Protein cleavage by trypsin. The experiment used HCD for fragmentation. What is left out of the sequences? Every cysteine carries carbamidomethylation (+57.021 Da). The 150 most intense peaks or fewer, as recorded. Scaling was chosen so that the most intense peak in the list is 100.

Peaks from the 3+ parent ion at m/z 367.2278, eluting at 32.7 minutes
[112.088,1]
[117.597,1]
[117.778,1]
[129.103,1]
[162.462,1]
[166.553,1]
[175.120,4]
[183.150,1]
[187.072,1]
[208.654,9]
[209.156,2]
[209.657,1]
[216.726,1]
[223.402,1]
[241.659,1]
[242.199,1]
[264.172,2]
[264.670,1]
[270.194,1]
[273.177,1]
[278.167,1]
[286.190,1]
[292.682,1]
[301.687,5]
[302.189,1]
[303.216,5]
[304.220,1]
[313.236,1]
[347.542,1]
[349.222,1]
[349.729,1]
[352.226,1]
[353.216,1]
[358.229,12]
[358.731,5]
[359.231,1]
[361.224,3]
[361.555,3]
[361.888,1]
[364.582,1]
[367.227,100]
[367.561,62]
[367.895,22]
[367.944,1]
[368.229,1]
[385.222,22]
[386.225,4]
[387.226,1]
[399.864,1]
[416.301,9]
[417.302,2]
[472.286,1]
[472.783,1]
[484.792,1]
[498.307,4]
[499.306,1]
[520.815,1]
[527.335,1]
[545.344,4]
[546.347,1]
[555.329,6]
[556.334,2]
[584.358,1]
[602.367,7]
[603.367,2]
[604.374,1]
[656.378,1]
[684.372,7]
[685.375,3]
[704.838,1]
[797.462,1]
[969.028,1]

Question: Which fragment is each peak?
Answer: y(1) = 175.120; y(2) = 303.216; y(3) = 416.301; y(3) 2+ = 208.654; y(4) = 545.344; y(4) 2+ = 273.177; y(5) = 602.367; y(5) 2+ = 301.687; y(6) 2+ = 358.229; y(8) 2+ = 472.286; b(2) = 270.194; b(3) = 385.222; b(4) = 498.307; b(5) = 555.329; b(5) 2+ = 278.167; b(6) = 684.372; b(7) = 797.462; y(2)-NH3 = 286.190; y(4)-H2O = 527.335; y(4)-H2O 2+ = 264.172; y(5)-H2O = 584.358; y(5)-H2O 2+ = 292.682; y(6)-H2O 2+ = 349.222; a(2) = 242.199; a(6) = 656.378; p-H2O 3+ = 361.224; p-NH3 3+ = 361.555; p 3+ = 367.227; GE internal = 187.072; imm R-NH3 = 112.088; y(3) 2+ 13C = 209.156; y(3) 2+ 13C2 = 209.657; y(5) 2+ 13C = 302.189; y(2) 13C = 304.220; y(6) 2+ 13C = 358.731; y(6) 2+ 13C2 = 359.231; p-NH3 3+ 13C = 361.888; p 3+ 13C = 367.561; p 3+ 13C2 = 367.895; p 3+ 13C3 = 368.229; b(3) 13C = 386.225; b(3) 13C2 = 387.226; y(3) 13C = 417.302; y(4) 13C = 546.347; b(5) 13C = 556.334; y(5) 13C = 603.367; y(5) 13C2 = 604.374; b(6) 13C = 685.375

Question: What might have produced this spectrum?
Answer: RLDLGELKR
Reliability: 99%

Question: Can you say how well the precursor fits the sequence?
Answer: From the calculated m/z, 367.2243, an error of +9.6 ppm follows.

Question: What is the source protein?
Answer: Leucine-rich repeat-containing protein 4B (LRRC4B, Q9NT99), residues 186 to 194; the same sequence is also encoded elsewhere (other genes: 1).

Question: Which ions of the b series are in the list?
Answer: b2, b3, b4, b5, b6 and b7.